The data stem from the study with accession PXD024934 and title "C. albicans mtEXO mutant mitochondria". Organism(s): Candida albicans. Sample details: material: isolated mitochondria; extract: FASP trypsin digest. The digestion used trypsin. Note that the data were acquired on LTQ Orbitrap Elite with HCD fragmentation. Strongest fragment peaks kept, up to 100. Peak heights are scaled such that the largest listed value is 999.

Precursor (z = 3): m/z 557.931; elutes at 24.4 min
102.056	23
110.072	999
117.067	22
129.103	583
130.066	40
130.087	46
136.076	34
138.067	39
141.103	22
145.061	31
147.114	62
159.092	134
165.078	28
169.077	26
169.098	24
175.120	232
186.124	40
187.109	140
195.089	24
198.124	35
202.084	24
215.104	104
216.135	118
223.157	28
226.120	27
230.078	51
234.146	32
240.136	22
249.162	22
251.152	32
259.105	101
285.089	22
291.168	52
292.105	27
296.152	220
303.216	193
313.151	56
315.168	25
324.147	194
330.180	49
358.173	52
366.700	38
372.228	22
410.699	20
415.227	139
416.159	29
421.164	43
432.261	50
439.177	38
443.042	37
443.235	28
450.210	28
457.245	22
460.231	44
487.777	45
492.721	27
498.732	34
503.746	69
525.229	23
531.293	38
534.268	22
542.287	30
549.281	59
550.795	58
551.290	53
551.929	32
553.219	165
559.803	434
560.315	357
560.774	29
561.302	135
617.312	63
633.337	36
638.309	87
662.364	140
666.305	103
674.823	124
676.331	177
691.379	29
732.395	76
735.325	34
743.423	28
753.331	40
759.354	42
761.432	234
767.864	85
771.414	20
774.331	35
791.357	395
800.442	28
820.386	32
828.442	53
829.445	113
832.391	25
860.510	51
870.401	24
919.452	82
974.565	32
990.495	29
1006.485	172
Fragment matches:
175.120	y1
303.216	y2
432.261	y3
561.302	y4
676.331	y5
791.357	y6
919.452	y7
460.231	y7(2+)
1006.485	y8
503.746	y8(2+)
617.312	y11(2+)
674.823	y12(2+)
767.864	y13(2+)
324.147	b2
439.177	b3
553.219	b5
666.305	b6
753.331	b7
498.732	b9(2+)
774.331	y6-17
759.354	y13-17(2+)
421.164	b3-18
735.325	b7-18
296.152	a2
638.309	a6
551.929	p-18(3+)
198.124	internal SK-18
216.135	internal SK
230.078	internal DGG
315.168	internal GGIS
416.159	internal WDGG
102.056	imm(E)
110.072	imm(H)
159.092	imm(W)
Matches:
#1 HWDGGISKDDEEKR 0.99
PTMs: none; Calculated monoisotopic mass: 1670.7649 Da; Backbone bonds with an ion: 12 of 13; From protein: Sterol 24-C-methyltransferase (ERG6, O74198); Protein positions: 52-65; Species: Candida albicans; Neutral mass: 1670.771 Da; Order taken from the database: none